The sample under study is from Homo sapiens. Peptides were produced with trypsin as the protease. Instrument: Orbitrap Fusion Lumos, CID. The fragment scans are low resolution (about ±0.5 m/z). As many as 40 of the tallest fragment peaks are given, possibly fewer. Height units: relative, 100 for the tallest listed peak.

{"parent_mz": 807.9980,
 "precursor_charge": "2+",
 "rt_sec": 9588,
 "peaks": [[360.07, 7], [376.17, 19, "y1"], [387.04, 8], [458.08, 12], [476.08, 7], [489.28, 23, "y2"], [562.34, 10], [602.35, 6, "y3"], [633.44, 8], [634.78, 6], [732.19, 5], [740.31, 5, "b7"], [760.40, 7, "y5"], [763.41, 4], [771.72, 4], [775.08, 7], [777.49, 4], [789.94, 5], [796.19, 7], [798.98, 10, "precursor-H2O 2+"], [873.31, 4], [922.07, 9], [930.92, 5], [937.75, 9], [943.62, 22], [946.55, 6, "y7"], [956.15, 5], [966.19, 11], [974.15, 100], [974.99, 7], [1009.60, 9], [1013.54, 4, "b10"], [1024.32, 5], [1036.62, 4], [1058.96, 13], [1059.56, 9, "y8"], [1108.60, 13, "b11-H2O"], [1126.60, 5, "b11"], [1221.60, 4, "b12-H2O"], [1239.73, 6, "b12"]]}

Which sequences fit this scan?
1) TLLDILADGTILK[TMT6plex] (prob. 99%)

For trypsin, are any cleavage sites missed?
No missed cleavages.

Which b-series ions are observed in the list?
b7, b10, b11 and b12.